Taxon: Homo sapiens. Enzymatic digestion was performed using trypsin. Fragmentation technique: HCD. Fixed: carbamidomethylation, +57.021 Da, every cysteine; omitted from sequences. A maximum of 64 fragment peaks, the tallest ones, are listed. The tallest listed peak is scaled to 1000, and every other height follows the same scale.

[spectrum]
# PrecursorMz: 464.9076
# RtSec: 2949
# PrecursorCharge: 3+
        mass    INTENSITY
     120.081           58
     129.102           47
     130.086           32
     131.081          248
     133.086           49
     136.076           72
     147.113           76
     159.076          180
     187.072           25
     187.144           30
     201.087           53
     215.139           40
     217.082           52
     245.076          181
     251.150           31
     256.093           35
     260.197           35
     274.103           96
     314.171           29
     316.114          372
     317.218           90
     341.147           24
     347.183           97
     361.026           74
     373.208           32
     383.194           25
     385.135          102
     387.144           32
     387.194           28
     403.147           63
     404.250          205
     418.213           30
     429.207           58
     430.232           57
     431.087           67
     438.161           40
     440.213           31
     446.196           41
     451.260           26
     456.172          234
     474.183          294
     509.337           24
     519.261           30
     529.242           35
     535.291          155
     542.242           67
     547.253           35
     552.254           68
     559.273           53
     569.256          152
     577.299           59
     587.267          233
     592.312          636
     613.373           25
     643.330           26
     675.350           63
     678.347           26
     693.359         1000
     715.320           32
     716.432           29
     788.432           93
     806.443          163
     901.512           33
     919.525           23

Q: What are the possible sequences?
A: SADEALITGMSGLK (confidence 99%)

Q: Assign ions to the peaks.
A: 129.102: y1-H2O | 130.086: y1-NH3 | 131.081: a2 | 147.113: y1 | 159.076: b2 | 187.072: AD internal | 187.144: IT-CO internal | 201.087: EA internal | 215.139: IT internal | 217.082: DE-CO internal | 245.076: DE internal | 256.093: b3-H2O | 260.197: y2 | 274.103: b3 | 314.171: EAL internal | 316.114: ADE internal | 317.218: y3 | 347.183: y7 2+ | 385.135: b4-H2O | 403.147: b4 | 404.250: y4 | 451.260: y9-H2O 2+ | 456.172: b5-H2O | 474.183: b5 | 535.291: y5 | 559.273: a6 | 569.256: b6-H2O | 587.267: b6 | 592.312: y6 | 675.350: y7-H2O | 693.359: y7 | 788.432: y8-H2O | 806.443: y8 | 901.512: y9-H2O | 919.525: y9

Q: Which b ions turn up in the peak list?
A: b2, b3, b4, b5 and b6.

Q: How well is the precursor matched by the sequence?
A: The mass error is +3.1 ppm, as the calculated m/z is 464.9062.

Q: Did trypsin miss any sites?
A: No missed sites.